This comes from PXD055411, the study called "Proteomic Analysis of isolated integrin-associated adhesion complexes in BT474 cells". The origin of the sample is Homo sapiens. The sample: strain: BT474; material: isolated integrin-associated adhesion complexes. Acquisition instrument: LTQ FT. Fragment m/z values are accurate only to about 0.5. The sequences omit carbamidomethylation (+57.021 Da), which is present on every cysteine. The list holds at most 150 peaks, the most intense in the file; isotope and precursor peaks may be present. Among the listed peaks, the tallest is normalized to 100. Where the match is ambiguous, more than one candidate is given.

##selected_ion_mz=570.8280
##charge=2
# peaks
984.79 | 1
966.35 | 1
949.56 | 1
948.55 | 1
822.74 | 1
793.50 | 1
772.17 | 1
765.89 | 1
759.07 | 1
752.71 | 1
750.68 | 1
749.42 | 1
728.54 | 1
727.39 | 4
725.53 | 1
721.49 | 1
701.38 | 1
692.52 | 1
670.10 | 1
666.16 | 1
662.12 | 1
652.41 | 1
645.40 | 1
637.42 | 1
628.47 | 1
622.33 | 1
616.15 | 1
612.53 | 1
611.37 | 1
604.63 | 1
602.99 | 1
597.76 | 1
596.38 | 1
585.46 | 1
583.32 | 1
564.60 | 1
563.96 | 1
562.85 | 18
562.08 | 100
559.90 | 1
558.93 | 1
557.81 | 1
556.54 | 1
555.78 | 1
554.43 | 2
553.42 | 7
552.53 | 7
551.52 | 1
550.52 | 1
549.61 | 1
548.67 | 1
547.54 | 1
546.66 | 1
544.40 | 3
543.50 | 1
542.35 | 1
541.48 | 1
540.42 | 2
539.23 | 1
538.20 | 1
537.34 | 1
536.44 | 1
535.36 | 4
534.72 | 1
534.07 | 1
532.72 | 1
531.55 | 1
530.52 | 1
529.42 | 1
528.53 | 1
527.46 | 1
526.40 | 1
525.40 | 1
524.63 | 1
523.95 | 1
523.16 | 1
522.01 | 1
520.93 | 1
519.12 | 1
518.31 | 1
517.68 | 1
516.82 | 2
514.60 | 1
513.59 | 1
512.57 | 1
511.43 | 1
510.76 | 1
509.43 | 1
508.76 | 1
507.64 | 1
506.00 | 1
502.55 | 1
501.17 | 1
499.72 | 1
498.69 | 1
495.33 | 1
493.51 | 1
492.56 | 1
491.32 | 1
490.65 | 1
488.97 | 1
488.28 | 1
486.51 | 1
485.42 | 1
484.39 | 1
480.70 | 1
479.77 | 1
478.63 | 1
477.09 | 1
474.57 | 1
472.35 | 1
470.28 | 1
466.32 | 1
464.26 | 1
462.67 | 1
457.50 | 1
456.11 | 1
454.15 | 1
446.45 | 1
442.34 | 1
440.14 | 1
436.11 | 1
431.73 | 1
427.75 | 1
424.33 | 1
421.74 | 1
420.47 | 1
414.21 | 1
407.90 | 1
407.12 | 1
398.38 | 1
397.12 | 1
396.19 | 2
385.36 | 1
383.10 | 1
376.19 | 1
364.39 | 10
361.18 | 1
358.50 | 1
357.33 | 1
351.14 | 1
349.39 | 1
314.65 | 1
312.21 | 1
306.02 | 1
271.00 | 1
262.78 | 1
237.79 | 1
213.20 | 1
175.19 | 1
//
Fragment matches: no assignments
Peptide matches: not identified
Precursor neutral mass: 1139.641 Da